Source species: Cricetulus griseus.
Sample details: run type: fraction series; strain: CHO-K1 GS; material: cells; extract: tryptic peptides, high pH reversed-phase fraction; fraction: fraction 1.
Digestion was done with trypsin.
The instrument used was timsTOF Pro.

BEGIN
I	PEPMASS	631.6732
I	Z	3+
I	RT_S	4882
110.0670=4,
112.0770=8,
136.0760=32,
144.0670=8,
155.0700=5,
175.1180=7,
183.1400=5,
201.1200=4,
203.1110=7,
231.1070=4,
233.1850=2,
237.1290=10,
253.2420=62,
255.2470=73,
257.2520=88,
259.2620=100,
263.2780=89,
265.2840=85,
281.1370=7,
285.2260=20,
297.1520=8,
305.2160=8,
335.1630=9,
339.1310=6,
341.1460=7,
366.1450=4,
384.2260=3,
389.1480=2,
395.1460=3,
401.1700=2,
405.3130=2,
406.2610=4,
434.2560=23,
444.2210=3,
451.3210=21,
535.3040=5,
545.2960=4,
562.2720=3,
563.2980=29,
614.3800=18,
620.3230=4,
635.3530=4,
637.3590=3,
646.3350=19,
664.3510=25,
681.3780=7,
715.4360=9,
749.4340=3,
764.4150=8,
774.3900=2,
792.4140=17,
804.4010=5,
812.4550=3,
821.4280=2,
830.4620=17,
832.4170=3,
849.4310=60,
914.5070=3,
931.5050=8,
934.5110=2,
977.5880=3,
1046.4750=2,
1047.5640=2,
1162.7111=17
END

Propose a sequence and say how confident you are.
[+304.2071]-EETQGITDTYK[+304.2071]
Estimated confidence: 0.99

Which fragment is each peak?
849.4310 b5
136.0760 immonium Y
563.2980 b2
664.3510 b3
434.2560 b1
451.3210 y1
646.3350 b3-H2O
614.3800 y2
792.4140 b4
830.4620 y4
715.4360 y3
764.4150 a4
931.5050 y5
305.2160 intact tag
535.3040 a2
406.2610 a1
545.2960 b2-H2O
832.4170 b5-NH3
812.4550 y4-H2O
774.3900 b4-H2O